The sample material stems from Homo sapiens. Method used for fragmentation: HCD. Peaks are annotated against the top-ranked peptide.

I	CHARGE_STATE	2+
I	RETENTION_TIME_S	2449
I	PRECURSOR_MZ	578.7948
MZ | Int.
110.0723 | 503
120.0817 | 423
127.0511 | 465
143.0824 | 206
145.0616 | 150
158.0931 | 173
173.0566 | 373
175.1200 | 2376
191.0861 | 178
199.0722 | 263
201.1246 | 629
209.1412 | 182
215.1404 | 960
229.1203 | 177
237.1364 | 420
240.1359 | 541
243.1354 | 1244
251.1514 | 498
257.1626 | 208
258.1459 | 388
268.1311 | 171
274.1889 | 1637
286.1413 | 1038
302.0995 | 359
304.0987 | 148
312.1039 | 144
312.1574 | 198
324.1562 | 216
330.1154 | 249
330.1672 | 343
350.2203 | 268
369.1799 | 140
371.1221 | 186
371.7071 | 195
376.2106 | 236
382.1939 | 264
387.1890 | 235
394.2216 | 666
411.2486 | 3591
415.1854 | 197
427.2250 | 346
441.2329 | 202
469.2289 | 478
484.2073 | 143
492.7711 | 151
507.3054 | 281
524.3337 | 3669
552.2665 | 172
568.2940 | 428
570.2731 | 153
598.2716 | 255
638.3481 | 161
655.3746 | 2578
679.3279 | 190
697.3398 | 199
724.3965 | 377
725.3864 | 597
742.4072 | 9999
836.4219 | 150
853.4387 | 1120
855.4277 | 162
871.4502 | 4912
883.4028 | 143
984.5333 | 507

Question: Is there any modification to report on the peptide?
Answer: No modifications to list.

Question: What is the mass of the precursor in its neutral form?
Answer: 1155.575 Da, the result of (m/z minus 1.00728) times 2.

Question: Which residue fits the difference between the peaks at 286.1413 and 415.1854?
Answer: Between the peaks lies a gap of 129.0441, matching glutamate (E), for which the residue mass is 129.0426.

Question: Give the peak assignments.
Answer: 110.0723 [H immonium]; 145.0616 [a2]; 158.0931 [y1-NH3]; 173.0566 [b2]; 175.1200 [y1]; 201.1246 [internal DI-CO]; 209.1412 [internal HV-CO]; 215.1404 [internal IE-CO]; 229.1203 [internal DI]; 237.1364 [internal HV]; 243.1354 [internal IE]; 251.1514 [internal LH]; 257.1626 [y2-NH3]; 258.1459 [a3]; 268.1311 [b3-H2O]; 274.1889 [y2]; 286.1413 [b3]; 312.1574 [internal IES-H2O]; 330.1672 [internal IES]; 350.2203 [internal LHV]; 371.7071 [y6++]; 382.1939 [internal MLH]; 387.1890 [a4]; 394.2216 [y3-NH3]; 411.2486 [y3]; 415.1854 [b4]; 427.2250 [y7-H2O++]; 469.2289 [internal SMLH]; 484.2073 [b5-H2O]; 492.7711 [y8++]; 507.3054 [y4-NH3]; 524.3337 [y4]; 638.3481 [y5-NH3]; 655.3746 [y5]; 724.3965 [y6-H2O]; 725.3864 [y6-NH3]; 742.4072 [y6]; 853.4387 [y7-H2O]; 871.4502 [y7]; 883.4028 [b8]; 984.5333 [y8]

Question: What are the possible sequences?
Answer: GDIESMLHVR
Confidence: almost certain
Other possibilities: none found

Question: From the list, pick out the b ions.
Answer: b2, b3, b4 and b8.

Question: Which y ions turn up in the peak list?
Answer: y1, y2, y3, y4, y5, y6, y7 and y8.

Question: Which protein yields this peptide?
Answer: Raftlin-2 (RFTN2, Q52LD8), residues 178 to 187.

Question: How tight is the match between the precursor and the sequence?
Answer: A theoretical m/z of 578.7926 puts the error at +3.8 ppm.